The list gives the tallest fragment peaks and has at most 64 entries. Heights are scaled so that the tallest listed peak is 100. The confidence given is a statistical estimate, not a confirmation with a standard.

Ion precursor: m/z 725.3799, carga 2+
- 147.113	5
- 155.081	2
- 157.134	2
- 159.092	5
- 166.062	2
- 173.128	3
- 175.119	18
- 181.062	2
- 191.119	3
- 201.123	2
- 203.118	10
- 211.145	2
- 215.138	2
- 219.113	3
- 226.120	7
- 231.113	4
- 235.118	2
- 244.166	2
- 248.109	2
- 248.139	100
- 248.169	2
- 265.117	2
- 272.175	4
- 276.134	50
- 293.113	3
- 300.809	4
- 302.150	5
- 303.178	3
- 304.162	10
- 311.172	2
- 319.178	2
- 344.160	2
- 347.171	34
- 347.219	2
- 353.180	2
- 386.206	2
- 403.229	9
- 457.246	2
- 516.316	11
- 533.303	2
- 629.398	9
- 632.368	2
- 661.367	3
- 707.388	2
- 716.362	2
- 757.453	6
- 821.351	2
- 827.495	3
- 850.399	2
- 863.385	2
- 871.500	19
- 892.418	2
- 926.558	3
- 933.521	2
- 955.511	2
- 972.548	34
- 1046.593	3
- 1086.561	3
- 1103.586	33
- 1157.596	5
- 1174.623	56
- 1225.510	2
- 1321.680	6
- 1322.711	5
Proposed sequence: (cam)-AFAMTNQILVER (80%); or another sequence or form (20%)
Measured neutral mass: 1448.745 Da
Interpreted peaks:
- 147.113	5 n/a
- 155.081	2 n/a
- 157.134	2 n/a
- 159.092	5 n/a
- 166.062	2 n/a
- 173.128	3 n/a
- 175.119	18 y1
- 181.062	2 n/a
- 191.119	3 FA-CO internal
- 201.123	2 n/a
- 203.118	10 n/a
- 211.145	2 n/a
- 215.138	2 n/a
- 219.113	3 FA internal
- 226.120	7 n/a
- 231.113	4 n/a
- 235.118	2 n/a
- 244.166	2 n/a
- 248.109	2 n/a
- 248.139	100 a2
- 248.169	2 n/a
- 265.117	2 n/a
- 272.175	4 n/a
- 276.134	50 b2
- 293.113	3 n/a
- 300.809	4 n/a
- 302.150	5 n/a
- 303.178	3 n/a
- 304.162	10 y2
- 311.172	2 n/a
- 319.178	2 a3
- 344.160	2 n/a
- 347.171	34 b3
- 347.219	2 n/a
- 353.180	2 n/a
- 386.206	2 y3-NH3
- 403.229	9 y3
- 457.246	2 n/a
- 516.316	11 y4
- 533.303	2 n/a
- 629.398	9 y5
- 632.368	2 n/a
- 661.367	3 n/a
- 707.388	2 n/a
- 716.362	2 n/a
- 757.453	6 y6
- 821.351	2 n/a
- 827.495	3 n/a
- 850.399	2 n/a
- 863.385	2 n/a
- 871.500	19 y7
- 892.418	2 n/a
- 926.558	3 n/a
- 933.521	2 n/a
- 955.511	2 y8-NH3
- 972.548	34 y8
- 1046.593	3 n/a
- 1086.561	3 y9-NH3
- 1103.586	33 y9
- 1157.596	5 y10-NH3
- 1174.623	56 y10
- 1225.510	2 n/a
- 1321.680	6 y11
- 1322.711	5 n/a

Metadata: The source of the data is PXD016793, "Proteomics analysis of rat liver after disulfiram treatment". Taxon: Rattus norvegicus. The protease used was trypsin. Fragmentation: HCD; instrument: Q Exactive.